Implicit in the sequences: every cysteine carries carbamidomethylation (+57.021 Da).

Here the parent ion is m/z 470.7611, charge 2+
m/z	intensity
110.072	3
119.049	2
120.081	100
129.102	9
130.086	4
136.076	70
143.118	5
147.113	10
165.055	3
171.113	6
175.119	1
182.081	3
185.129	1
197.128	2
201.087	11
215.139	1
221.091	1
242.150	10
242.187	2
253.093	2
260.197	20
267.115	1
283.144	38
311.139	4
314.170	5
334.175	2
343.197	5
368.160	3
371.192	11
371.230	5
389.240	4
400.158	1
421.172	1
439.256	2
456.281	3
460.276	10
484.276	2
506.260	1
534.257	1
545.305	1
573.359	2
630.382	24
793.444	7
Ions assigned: 147.11 -> y1; 260.20 -> y2; 389.24 -> y3; 460.28 -> y4; 573.36 -> y5; 630.38 -> y6; 793.44 -> y7; 311.14 -> b2; 368.16 -> b3; 129.10 -> y1-18; 130.09 -> y1-17; 242.19 -> y2-18; 371.23 -> y3-18; 283.14 -> a2; 143.12 -> int(GI-28); 171.11 -> int(GI); 185.13 -> int(IA); 201.09 -> int(AE); 221.09 -> int(YG); 242.15 -> int(GIA); 314.17 -> int(IAE); 334.18 -> int(YGI); 371.19 -> int(GIAE); 120.08 -> immonium F; 136.08 -> immonium Y
Shortlist:
1) FYGIAELK - firm
Chemical formula: C46H69N9O12
Theoretical neutral mass: 939.5066 Da
Intensity explained: 91%
Bonds covered: 7 of 7
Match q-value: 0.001
Neutral mass: 939.508 Da
Stretches of unproven order: none

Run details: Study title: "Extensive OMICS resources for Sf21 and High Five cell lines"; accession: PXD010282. Species listed for the study: Spodoptera frugiperda and Trichoplusia ni. Conditions of this sample: strain: Sf21; material: cells; extract: tryptic peptides, high pH reversed-phase prefractionated; method: MaxQuant Andromeda peak list, HCD FTMS. Digest: trypsin. These are deconvoluted peaks, so an ion of higher charge, the precursor included, can appear at its 1+ m/z.